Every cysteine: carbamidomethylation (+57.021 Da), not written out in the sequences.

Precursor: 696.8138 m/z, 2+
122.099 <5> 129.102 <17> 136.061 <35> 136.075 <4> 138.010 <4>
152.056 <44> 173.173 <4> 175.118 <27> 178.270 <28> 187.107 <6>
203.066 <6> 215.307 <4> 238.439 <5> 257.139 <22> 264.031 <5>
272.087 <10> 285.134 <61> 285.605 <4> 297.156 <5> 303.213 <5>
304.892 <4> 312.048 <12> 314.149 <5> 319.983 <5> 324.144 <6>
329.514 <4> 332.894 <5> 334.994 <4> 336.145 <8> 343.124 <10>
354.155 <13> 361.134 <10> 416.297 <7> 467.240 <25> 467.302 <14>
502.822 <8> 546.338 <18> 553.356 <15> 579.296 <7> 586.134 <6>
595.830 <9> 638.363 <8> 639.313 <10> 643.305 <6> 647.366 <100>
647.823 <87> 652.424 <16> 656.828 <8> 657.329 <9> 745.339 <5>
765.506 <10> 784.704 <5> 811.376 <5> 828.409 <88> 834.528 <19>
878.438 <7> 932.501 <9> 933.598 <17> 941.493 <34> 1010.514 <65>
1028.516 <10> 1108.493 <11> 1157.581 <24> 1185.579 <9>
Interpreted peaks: y1 +R = 175.12, y7 = 828.41, y8 +L = 941.49, y9 +S(ph) = 1108.49, b2 +HF = 285.13, y7-NH3 = 811.38, y9-H3PO4 = 1010.51, y10-H3PO4 = 1157.58, y10-H3PO4^2+ = 579.30, b3-H3PO4 = 354.16, b4-H3PO4 = 467.24, a2 = 257.14, prec-H3PO4^2+ = 647.82, Imm-Y = 136.08
Likeliest peptide: HFS(ph)LPANAYHR (prob. 99%)
Modifications: phosphorylation on S3
Error: -0.4 ppm
Matched intensity: 45%
Bond coverage: 4 of 10
Order taken from the database: H1-F2, P5-H10

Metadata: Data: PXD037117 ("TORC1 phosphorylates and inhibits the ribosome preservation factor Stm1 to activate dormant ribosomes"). The study's record names Saccharomyces cerevisiae and Homo sapiens. Recorded for this sample: extract: phosphopeptides (Fe(III)-IMAC enrichment). The instrument was Orbitrap Fusion Lumos.